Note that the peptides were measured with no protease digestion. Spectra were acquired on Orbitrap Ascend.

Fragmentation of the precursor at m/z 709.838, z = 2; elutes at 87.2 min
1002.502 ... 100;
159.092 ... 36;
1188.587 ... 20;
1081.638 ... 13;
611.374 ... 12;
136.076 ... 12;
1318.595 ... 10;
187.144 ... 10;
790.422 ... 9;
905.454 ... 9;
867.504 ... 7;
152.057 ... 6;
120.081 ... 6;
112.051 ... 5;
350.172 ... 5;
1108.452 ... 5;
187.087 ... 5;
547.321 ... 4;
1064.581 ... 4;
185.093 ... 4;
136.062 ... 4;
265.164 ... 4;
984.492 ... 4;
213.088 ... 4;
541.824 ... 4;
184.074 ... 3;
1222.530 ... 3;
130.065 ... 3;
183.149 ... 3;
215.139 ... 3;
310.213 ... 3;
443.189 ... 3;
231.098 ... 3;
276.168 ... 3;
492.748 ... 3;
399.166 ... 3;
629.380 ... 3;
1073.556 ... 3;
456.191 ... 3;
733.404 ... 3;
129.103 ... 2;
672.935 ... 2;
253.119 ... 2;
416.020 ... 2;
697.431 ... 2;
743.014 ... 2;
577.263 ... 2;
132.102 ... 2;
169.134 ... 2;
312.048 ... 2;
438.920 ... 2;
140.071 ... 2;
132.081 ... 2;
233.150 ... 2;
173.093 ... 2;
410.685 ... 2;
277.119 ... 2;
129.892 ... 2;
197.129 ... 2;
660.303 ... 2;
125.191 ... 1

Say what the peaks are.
[(276.17, "y2+ +TR"), (547.32, "y5+ +TAV"), (733.40, "y6+ +W"), (790.42, "y7+ +G"), (905.45, "y8+ +D"), (1002.50, "y9+ +P"), (1188.59, "y10+ +W"), (231.10, "b2+ +ET"), (984.49, "y9-H2O+"), (492.75, "y9-H2O++"), (213.09, "b2-H2O+"), (399.17, "b3-H2O+"), (173.09, "int(TA)"), (456.19, "int(WPDG)"), (159.09, "imm(W)")]

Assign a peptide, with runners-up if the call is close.
1. ETWPDGWTAVTR 99%

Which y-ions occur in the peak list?
y2, y5, y6, y7, y8, y9 and y10.

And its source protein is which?
Methionine aminopeptidase 1 (METAP1, P53582), residues 338 to 349.

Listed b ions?
b2.

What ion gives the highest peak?
m/z 1002.502 is y9+: the last 9 residues (PDGWTAVTR), charge 1+.